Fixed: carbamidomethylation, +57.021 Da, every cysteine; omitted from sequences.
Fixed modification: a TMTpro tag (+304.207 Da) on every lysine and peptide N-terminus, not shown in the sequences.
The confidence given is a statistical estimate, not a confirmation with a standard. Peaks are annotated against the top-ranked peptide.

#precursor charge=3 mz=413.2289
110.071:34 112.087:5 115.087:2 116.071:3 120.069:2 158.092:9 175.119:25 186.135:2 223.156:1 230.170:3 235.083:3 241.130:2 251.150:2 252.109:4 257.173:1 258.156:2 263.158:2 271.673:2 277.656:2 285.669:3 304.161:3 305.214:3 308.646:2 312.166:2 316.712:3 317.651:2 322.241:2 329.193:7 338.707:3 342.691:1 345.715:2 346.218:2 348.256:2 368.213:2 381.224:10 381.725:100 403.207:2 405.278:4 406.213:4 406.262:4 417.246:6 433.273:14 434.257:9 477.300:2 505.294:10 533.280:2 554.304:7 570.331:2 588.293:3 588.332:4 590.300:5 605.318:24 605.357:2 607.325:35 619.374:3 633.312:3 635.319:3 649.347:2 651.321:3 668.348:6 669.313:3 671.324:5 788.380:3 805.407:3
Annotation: immonium H at 110.071; immonium R-NH3 at 112.087; y1-NH3 at 158.092; y1 at 175.119; y4²⁺ at 277.656; b2²⁺ at 285.669; y2 at 304.161; cleaved tag at 305.214; b3²⁺ at 342.691; y6²⁺ at 403.207; a1 at 405.278; y3 at 417.246; b1 at 433.273; y4 at 554.304; b2 at 570.331; y5-NH3 at 651.321; y5 at 668.348; y6-NH3 at 788.380; y6 at 805.407
Plausible peptides:
* QHNHLER (0.99)
Modified residues: only the fixed ones
Chemical formula: C46[13C]7H85N17[15N]2O15
Precursor error: +0.1 ppm
Explained intensity: 31%
Bonds covered: 6 of 6
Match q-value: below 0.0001
Observed mass: 1236.665 Da
Residues the ladder does not order: none

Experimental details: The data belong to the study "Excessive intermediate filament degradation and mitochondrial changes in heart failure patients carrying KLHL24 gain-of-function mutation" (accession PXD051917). Organism of origin: Homo sapiens. Enzyme: trypsin. Instrument: Orbitrap Exploris 480; fragmentation: HCD.